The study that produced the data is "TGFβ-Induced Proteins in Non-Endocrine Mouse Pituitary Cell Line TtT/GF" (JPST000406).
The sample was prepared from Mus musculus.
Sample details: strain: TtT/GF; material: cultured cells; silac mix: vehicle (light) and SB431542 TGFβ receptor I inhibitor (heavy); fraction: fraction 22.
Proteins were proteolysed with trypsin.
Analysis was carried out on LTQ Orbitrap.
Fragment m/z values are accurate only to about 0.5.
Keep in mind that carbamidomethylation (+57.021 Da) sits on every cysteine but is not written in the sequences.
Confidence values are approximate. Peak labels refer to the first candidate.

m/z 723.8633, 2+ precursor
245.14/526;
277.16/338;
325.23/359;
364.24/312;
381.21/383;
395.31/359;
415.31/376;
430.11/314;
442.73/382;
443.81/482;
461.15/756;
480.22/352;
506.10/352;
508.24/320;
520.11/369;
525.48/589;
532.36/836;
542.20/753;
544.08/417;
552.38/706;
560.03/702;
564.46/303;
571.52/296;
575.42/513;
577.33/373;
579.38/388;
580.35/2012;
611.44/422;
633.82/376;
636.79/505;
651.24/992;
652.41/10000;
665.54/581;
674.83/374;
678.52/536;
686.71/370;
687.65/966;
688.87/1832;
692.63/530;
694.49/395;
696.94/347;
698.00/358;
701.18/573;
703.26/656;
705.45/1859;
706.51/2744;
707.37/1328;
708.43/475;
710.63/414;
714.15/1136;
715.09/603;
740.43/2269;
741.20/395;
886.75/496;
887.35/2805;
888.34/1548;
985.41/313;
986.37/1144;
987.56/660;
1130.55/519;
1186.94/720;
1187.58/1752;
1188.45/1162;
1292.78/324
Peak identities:
mz,ion
740.43,y8
887.35,y9
986.37,y10
1130.55,y12
1187.58,y13
461.15,b5
542.20,b6-H2O
985.41,b11-H2O
532.36,a6
888.34,y9 13C
987.56,y10 13C
1188.45,y13 13C
Proposed sequence: VCGGSVFPAAGAGYK(+6.02)
Match confidence: fairly high, 85%
Chemical formula: C58[13C]6H97N17O19S | Protein match: Inositol polyphosphate 1-phosphatase (Inpp1, P49442) | Protein positions: 276-290 | Protein's organism: Mus musculus | Neutral mass: 1445.712 Da | Residues the ladder does not order: V1-C2, G4-S5, P8-K15